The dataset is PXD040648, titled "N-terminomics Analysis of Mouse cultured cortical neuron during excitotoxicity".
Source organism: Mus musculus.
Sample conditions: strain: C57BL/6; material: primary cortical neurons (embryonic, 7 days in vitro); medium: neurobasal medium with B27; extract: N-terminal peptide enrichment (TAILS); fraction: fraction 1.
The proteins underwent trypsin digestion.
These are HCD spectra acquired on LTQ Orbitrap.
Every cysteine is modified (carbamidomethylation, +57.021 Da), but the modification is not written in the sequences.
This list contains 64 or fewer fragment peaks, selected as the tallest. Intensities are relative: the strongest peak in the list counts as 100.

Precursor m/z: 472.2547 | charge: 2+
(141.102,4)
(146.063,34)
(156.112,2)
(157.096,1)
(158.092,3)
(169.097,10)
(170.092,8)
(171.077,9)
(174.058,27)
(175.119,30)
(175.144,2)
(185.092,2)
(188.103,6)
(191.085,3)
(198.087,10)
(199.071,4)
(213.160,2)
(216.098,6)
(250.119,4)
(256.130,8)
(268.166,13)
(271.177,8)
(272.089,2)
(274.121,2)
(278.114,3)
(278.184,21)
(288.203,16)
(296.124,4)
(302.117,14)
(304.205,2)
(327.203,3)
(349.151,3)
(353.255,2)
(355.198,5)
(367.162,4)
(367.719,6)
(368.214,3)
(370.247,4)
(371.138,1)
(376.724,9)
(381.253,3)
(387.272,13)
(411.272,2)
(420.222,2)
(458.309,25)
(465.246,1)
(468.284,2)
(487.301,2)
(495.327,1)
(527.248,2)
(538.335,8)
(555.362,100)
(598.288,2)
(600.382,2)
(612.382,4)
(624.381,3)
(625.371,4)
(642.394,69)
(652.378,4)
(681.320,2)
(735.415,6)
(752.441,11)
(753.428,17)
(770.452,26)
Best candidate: [Acetyl]-MQSPAVLR
Probability correct: 99%
Formula: C40H70N12O12S
Mass error: -0.9 ppm
Intensity explained: 84%
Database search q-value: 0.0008
From protein: HCLS1-binding protein 3 (Hs1bp3, Q3TC93)
Position in protein: 1-8
Species: Mus musculus
Fragment matches:
141.102 → int PA-CO
146.063 → a1
157.096 → int SP-CO
158.092 → y1-NH3
169.097 → int PA
174.058 → b1
175.119 → y1
185.092 → int SP
188.103 → int QS-CO
198.087 → int QS-H2O
213.160 → int VL
216.098 → int QS
256.130 → int SPA
268.166 → int PAV
271.177 → y2-NH3
274.121 → a2
278.184 → y5^2
288.203 → y2
302.117 → b2
355.198 → int SPAV
370.247 → y3-NH3
371.138 → b3-H2O
376.724 → y7-H2O^2
381.253 → int PAVL
387.272 → y3
458.309 → y4
538.335 → y5-NH3
555.362 → y5
624.381 → y6-H2O
625.371 → y6-NH3
642.394 → y6
752.441 → y7-H2O
753.428 → y7-NH3
770.452 → y7